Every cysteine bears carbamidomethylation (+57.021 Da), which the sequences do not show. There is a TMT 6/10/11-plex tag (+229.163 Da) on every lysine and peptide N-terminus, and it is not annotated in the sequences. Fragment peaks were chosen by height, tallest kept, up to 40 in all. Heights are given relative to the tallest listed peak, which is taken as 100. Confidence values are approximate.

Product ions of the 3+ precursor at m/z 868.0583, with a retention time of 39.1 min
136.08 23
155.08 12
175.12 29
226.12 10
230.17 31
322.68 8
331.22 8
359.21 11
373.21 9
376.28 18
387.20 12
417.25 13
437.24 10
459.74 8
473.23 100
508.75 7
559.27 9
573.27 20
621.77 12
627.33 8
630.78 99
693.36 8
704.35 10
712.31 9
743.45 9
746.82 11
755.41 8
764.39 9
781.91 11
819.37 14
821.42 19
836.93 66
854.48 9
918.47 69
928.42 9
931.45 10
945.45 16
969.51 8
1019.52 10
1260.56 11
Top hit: REEEGDAEDYCTPGAFELER (0.99)
Elemental formula: C106[13C]4H165N28[15N]O42S; Calculated monoisotopic mass: 2601.1492 Da; Error: +1.5 ppm; Cleavages seen: 14 of 19; Taxon: Mus musculus; Peptide ends: one end was not made by the enzyme
Peak assignments: 136.08 Imm-Y, 155.08 internal-PG, 175.12 y1, 226.12 internal-PGA, 230.17 whole tag, 322.68 b3++, 387.20 b4++, 417.25 y3, 459.74 y8++, 473.23 b6++, 508.75 b7++, 573.27 b8++, 621.77 b9-H2O++, 627.33 b3-NH3, 630.78 b9++, 693.36 y5, 712.31 b10++, 764.39 y6, 821.42 y7, 918.47 y8, 928.42 b6-NH3, 945.45 b6, 1019.52 y9, 1260.56 b9

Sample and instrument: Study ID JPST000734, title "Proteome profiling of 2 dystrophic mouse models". The specimen is from Mus musculus. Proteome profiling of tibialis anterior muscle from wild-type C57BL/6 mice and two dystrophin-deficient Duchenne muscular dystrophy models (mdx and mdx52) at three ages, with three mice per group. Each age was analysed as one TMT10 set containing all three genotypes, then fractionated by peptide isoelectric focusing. Sample conditions: strain: C57BL/6 background; material: tibialis anterior muscle; health: mixed: healthy and Duchenne muscular dystrophy models; time: 80 weeks of age; multiplexed genotypes: wild type, mdx, mdx52 (3 mice each); fraction: IEF fraction 12. enzyme=trypsin. Acquired on Q Exactive with HCD.